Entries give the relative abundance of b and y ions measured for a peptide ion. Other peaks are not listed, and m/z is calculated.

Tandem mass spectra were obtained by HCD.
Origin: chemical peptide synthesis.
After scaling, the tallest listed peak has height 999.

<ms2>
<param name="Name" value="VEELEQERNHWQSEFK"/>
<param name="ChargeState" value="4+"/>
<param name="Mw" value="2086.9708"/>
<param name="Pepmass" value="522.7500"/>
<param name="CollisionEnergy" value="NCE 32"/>
<masses>147.113 229.118 294.181 358.161 412.701 423.224 454.218 481.230 496.904 510.256 539.918 577.613 616.302 620.627 632.799 638.314 663.641 680.823 728.346 744.853 809.374 824.394 857.389 865.916 897.906 930.437 961.453 1127.533</masses>
<heights>513 762 999 79 53 53 39 105 79 276 171 394 158 500 39 355 408 223 66 381 894 381 171 565 26 79 26 26</heights>
<assignment>"y(1)" "b(2)" "y(2)" "b(3)" "y(6)++" "y(3)" "y(10)+++" "y(7)++" "y(11)+++" "y(4)" "y(12)+++" "y(13)+++" "y(9)++" "y(14)+++" "b(10)++" "y(5)" "y(15)+++" "y(10)++" "b(6)" "y(11)++" "y(12)++" "y(6)" "b(7)" "y(13)++" "b(14)++" "y(14)++" "y(7)" "b(9)"</assignment>
</ms2>

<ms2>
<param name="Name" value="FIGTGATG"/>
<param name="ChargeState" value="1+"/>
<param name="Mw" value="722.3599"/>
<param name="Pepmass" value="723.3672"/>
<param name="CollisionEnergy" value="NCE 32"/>
<masses>177.087 248.124 261.160 318.181 419.229 463.215 476.250 547.287 576.299</masses>
<heights>619 160 999 440 260 340 100 200 120</heights>
<assignment>"y(2)" "y(3)" "b(2)" "b(3)" "b(4)" "y(6)" "b(5)" "b(6)" "y(7)"</assignment>
</ms2>

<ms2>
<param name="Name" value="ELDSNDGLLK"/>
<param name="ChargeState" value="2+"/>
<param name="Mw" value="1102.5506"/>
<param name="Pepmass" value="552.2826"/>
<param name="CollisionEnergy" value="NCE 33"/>
<masses>147.113 243.134 260.197 373.281 373.706 430.302 431.219 545.329 659.372 746.404 861.431 974.515</masses>
<heights>390 80 400 70 20 400 10 320 410 609 999 70</heights>
<assignment>"y(1)" "b(2)" "y(2)" "y(3)" "y(7)++" "y(4)" "y(8)++" "y(5)" "y(6)" "y(7)" "y(8)" "y(9)"</assignment>
</ms2>

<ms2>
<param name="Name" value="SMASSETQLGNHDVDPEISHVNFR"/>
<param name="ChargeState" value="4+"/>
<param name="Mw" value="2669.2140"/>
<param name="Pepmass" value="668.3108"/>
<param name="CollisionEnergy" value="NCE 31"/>
<masses>175.119 219.080 290.117 322.187 336.682 377.149 380.198 436.230 436.741 501.262 522.255 535.299 549.788 560.269 579.276 607.302 616.971 656.836 659.657 672.358 693.340 714.349 736.354 759.390 765.365 782.879 794.375 818.054 839.900 868.411 872.474 924.953 988.982 1001.516 1039.506 1098.569 1104.027 1147.543 1213.596 1312.664 1427.691 1564.750</masses>
<heights>60 739 180 40 150 30 120 150 120 30 10 220 999 20 40 50 40 30 10 210 140 40 80 579 140 110 220 190 40 270 200 200 50 50 150 400 50 50 90 40 40 20</heights>
<assignment>"y(1)" "b(2)" "b(3)" "y(2)" "y(5)++" "b(4)" "y(6)++" "y(3)" "y(7)++" "y(8)++" "y(13)+++" "y(4)" "y(9)++" "y(14)+++" "y(15)+++" "y(10)++" "y(16)+++" "y(11)++" "y(17)+++" "y(5)" "y(18)+++" "y(12)++" "y(19)+++" "y(6)" "y(20)+++" "y(13)++" "y(21)+++" "y(22)+++" "y(14)++" "y(15)++" "y(7)" "y(16)++" "y(17)++" "y(8)" "y(18)++" "y(9)" "y(19)++" "y(20)++" "y(10)" "y(11)" "y(12)" "y(13)"</assignment>
</ms2>

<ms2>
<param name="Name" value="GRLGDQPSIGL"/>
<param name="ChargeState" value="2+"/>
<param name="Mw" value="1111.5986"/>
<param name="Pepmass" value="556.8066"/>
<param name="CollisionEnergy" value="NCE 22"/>
<masses>132.102 189.123 214.130 302.207 327.214 362.690 389.239 406.206 462.749 486.292 491.259 499.262 614.351 627.321 724.374 811.406 899.483 924.490 981.511</masses>
<heights>110 779 40 250 10 60 10 230 400 450 569 100 40 609 30 539 40 999 210</heights>
<assignment>"y(1)" "y(2)" "b(2)" "y(3)" "b(3)" "b(7)++" "y(4)" "b(8)++" "b(9)++" "y(5)" "b(10)++" "b(5)" "y(6)" "b(6)" "b(7)" "b(8)" "y(9)" "b(9)" "b(10)"</assignment>
</ms2>

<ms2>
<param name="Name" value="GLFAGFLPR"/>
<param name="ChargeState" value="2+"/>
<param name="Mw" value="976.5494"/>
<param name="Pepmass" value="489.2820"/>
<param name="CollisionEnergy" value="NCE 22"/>
<masses>171.113 272.172 318.181 385.256 389.218 404.229 446.240 532.324 589.346 593.308 660.383 706.392 807.451</masses>
<heights>140 130 400 130 180 589 50 160 999 40 629 30 370</heights>
<assignment>"b(2)" "y(2)" "b(3)" "y(3)" "b(4)" "y(7)++" "b(5)" "y(4)" "y(5)" "b(6)" "y(6)" "b(7)" "y(7)"</assignment>
</ms2>

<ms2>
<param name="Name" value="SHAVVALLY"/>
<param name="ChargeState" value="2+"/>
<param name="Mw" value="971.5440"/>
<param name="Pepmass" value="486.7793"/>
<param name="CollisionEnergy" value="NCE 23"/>
<masses>182.081 295.165 339.700 395.204 396.242 494.272 565.309 678.393 791.477</masses>
<heights>599 250 130 30 100 40 230 999 450</heights>
<assignment>"y(1)" "y(2)" "b(7)++" "b(4)" "b(8)++" "b(5)" "b(6)" "b(7)" "b(8)"</assignment>
</ms2>